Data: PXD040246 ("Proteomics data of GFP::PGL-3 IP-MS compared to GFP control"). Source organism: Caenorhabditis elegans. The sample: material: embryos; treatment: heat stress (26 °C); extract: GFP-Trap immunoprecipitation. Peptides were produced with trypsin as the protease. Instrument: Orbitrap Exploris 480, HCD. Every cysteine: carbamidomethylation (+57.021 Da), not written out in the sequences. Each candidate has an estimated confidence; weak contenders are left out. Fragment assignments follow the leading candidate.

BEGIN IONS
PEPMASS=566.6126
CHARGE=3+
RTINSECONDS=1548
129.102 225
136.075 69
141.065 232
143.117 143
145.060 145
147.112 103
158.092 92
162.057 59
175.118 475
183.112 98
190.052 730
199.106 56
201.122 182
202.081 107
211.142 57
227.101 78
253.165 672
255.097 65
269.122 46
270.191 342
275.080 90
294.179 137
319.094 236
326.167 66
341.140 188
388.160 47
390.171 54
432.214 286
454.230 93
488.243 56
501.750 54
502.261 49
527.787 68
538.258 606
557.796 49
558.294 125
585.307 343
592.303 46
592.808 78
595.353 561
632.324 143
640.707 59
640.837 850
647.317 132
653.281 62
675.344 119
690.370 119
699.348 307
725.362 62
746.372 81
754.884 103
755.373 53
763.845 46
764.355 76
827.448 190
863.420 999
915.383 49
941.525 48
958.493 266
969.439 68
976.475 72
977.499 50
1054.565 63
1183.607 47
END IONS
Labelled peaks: 175.118 (y1); 585.307 (y5); 699.348 (y6); 827.448 (y7); 1054.565 (y9); 527.787 (y9++); 1183.607 (y10); 592.303 (y10++); 640.837 (y11++); 690.370 (y12++); 754.884 (y13++); 190.052 (b1); 319.094 (b2); 158.092 (y1-NH3); 632.324 (y11-NH3++); 746.372 (y13-NH3++); 255.097 (b2-CH4SO); 162.057 (a1); 390.171 (a3); 326.167 (internal EVP); 454.230 (internal PENL)
Rank 1: (ac)-M(ox)EVPENLKNPQNAR, 99%
Chemical formula: C70H116N22O25S | Monoisotopic mass: 1696.8203 Da | Precursor error: -2.5 ppm | Bond coverage: 9 of 13 | Protein's organism: Caenorhabditis elegans | Order taken from the database: N6-L7, P10-A13